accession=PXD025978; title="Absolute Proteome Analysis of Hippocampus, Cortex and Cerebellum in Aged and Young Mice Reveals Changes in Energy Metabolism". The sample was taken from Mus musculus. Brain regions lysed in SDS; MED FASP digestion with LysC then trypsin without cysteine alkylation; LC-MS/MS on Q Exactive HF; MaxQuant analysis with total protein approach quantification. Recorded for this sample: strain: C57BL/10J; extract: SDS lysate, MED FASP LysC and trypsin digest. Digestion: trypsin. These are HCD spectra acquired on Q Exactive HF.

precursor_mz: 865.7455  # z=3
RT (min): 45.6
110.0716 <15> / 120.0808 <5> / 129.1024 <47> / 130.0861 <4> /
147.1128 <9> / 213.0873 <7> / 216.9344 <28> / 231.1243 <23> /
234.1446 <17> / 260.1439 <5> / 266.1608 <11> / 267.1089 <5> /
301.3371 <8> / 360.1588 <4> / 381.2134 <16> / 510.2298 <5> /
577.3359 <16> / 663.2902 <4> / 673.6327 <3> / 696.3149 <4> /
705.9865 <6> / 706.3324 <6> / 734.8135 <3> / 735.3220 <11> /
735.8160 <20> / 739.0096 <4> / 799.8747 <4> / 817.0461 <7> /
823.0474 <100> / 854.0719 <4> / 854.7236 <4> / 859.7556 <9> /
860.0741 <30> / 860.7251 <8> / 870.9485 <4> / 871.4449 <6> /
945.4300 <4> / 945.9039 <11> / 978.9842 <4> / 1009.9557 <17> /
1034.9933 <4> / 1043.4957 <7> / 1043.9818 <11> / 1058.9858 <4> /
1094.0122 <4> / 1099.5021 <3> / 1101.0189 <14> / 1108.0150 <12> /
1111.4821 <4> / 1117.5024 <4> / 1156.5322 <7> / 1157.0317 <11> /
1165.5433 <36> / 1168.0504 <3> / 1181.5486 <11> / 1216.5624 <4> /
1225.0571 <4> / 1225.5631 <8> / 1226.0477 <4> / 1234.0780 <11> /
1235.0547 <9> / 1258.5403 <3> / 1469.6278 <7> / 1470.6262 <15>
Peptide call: KHEDESEAWLHRQNEEPVFSK (near certain, 99%)
Molecular formula: C113H167N33O38 | Calculated mass: 2594.2150 Da | Mass error: -0.1 ppm | Explained intensity: 65% | Backbone bonds with an ion: 12 of 20 | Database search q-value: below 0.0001 | Species: Mus musculus | Measured neutral mass: 2594.215 Da
What each peak is:
147.11 → y1
234.14 → y2
381.21 → y3
577.34 → y5
870.95 → y14++
978.98 → y16++
1043.50 → y17++
1101.02 → y18++
1165.54 → y19++
1234.08 → y20++
823.05 → y20+++
266.16 → b2
510.23 → b4
1225.56 → b10
945.43 → b15++
1009.96 → b16++
1108.02 → b18++
1181.55 → b19++
1225.06 → b20++
129.10 → y1-H2O
130.09 → y1-NH3
1034.99 → y17-NH3++
1156.53 → y19-H2O++
1157.03 → y19-NH3++
1099.50 → b18-NH3++
1216.56 → b20-NH3++
859.76 → prec-H2O+++
860.07 → prec-NH3+++
267.11 → int. HE
110.07 → immonium H
120.08 → immonium F
871.44 → y14++ M+1